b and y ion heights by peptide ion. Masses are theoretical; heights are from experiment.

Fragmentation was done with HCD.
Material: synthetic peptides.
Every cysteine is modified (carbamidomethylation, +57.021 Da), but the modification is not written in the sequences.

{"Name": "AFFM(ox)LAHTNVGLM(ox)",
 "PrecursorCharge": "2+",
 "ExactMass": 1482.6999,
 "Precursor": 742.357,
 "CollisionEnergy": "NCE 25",
 "peak_list": [[166.053,100,"y1"],[219.113,7,"b2"],[279.137,24,"y2"],[336.159,34,"y3"],[366.181,4,"b3"],[435.227,12,"y4"],[513.217,4,"b4"],[525.247,5,"b9 2+"],[549.270,1,"y5"],[559.770,1,"y10 2+"],[574.781,5,"b10 2+"],[603.292,13,"b11 2+"],[626.301,3,"b5"],[633.305,8,"y11 2+"],[650.318,2,"y6"],[659.834,3,"b12 2+"],[697.338,2,"b6"],[706.839,1,"y12 2+"],[787.377,5,"y7"],[834.397,4,"b7"],[858.414,6,"y8"],[935.444,4,"b8"],[971.498,5,"y9"],[1049.487,13,"b9"],[1118.533,5,"y10"],[1148.556,34,"b10"],[1205.577,24,"b11"],[1265.602,4,"y11"],[1318.661,26,"b12"]]}

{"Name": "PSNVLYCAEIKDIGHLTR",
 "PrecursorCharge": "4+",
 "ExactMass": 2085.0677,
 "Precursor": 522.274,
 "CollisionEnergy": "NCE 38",
 "peak_list": [[175.119,52,"y1"],[185.092,34,"b2"],[263.658,26,"y4 2+"],[276.167,24,"y2"],[292.169,15,"y5 2+"],[299.135,62,"b3"],[348.711,14,"y6 2+"],[389.251,43,"y3"],[398.203,78,"b4"],[406.225,9,"y7 2+"],[470.272,32,"y8 2+"],[511.287,39,"b5"],[526.310,18,"y4"],[526.814,29,"y9 2+"],[583.331,76,"y5"],[626.854,38,"y11 2+"],[674.351,10,"b6"],[696.415,79,"y6"],[706.869,61,"y12 2+"],[788.401,44,"y13 2+"],[811.442,100,"y7"],[844.943,16,"y14 2+"],[939.537,64,"y8"],[1052.621,25,"y9"],[1181.664,16,"y10"],[1252.701,15,"y11"]]}

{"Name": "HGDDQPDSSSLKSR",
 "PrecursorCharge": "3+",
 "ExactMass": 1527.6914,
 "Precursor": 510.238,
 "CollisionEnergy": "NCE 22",
 "peak_list": [[175.119,2,"y1"],[195.088,14,"b2"],[262.151,12,"y2"],[277.104,3,"b5 2+"],[295.685,11,"y5 2+"],[310.115,7,"b3"],[325.630,3,"b6 2+"],[339.201,10,"y6 2+"],[382.717,100,"y7 2+"],[383.144,13,"b7 2+"],[390.246,21,"y3"],[425.142,33,"b4"],[426.660,15,"b8 2+"],[488.757,77,"y9 2+"],[503.330,19,"y4"],[552.786,29,"y10 2+"],[553.200,95,"b5"],[590.362,29,"y5"],[610.299,10,"y11 2+"],[667.813,24,"y12 2+"],[677.394,32,"y6"],[696.323,94,"y13 2+"],[764.426,40,"y7"],[765.280,40,"b7"],[852.312,7,"b8"],[879.453,15,"y8"],[976.506,13,"y9"]]}

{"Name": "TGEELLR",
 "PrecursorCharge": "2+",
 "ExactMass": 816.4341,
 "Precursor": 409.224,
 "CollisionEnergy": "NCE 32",
 "peak_list": [[159.076,47,"b2"],[175.119,36,"y1"],[288.119,8,"b3"],[288.203,23,"y2"],[401.287,38,"y3"],[417.162,1,"b4"],[530.330,68,"y4"],[659.372,61,"y5"],[716.394,100,"y6"]]}

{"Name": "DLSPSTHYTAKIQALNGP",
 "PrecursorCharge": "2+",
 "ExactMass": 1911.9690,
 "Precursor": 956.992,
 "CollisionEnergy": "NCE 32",
 "peak_list": [[116.071,90,"y1"],[173.092,27,"y2"],[229.118,100,"b2"],[316.150,76,"b3"],[601.296,32,"b11 2+"],[738.342,48,"b7"],[757.386,82,"b14 2+"],[813.928,65,"b15 2+"],[901.405,61,"b8"],[1002.453,71,"b9"],[1073.490,98,"b10"],[1201.585,63,"b11"],[1314.669,34,"b12"],[1442.727,54,"b13"],[1513.765,39,"b14"]]}